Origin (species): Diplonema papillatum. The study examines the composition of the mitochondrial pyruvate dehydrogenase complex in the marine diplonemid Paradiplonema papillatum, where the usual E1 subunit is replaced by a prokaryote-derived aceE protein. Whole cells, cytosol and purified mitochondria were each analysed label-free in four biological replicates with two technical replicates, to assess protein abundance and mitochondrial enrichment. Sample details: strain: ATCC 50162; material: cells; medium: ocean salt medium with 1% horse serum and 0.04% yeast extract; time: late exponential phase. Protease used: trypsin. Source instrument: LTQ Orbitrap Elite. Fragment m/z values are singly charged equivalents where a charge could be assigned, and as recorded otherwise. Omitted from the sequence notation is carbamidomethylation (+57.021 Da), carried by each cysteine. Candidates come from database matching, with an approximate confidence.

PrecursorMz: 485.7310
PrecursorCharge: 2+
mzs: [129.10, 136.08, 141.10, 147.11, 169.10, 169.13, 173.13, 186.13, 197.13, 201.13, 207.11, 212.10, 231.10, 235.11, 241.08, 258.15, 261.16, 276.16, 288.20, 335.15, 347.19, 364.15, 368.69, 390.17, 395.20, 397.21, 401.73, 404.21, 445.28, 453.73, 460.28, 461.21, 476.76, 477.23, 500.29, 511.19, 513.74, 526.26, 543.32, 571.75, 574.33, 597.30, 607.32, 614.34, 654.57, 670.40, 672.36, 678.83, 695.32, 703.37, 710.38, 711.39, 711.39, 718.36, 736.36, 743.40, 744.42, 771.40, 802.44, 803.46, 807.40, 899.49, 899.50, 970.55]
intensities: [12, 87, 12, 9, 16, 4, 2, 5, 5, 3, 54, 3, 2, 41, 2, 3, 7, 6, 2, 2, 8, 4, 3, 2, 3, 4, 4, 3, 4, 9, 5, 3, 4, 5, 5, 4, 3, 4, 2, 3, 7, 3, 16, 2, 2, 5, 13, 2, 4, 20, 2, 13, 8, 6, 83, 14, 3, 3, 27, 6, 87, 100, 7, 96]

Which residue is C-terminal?
Lysine (K)

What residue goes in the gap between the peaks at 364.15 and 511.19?
Delta = 147.04; match: methionine (M) with oxidation (residue mass 147.04).

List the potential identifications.
YAEM(ox)LAEK - 0.99

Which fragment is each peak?
129.10 y1-H2O | 136.08 immonium Y | 147.11 y1 | 207.11 a2 | 235.11 b2 | 258.15 y2-H2O | 276.16 y2 | 347.19 y3 | 364.15 b3 | 368.69 y6++ | 390.17 int. EM(ox)L | 395.20 y7-H2O++ | 404.21 y7++ | 453.73 p-CH4SO++ | 460.28 y4 | 511.19 b4 | 543.32 y5-CH4SO | 607.32 y5 | 672.36 y6-CH4SO | 695.32 b6 | 718.36 y6-H2O | 736.36 y6 | 743.40 y7-CH4SO | 807.40 y7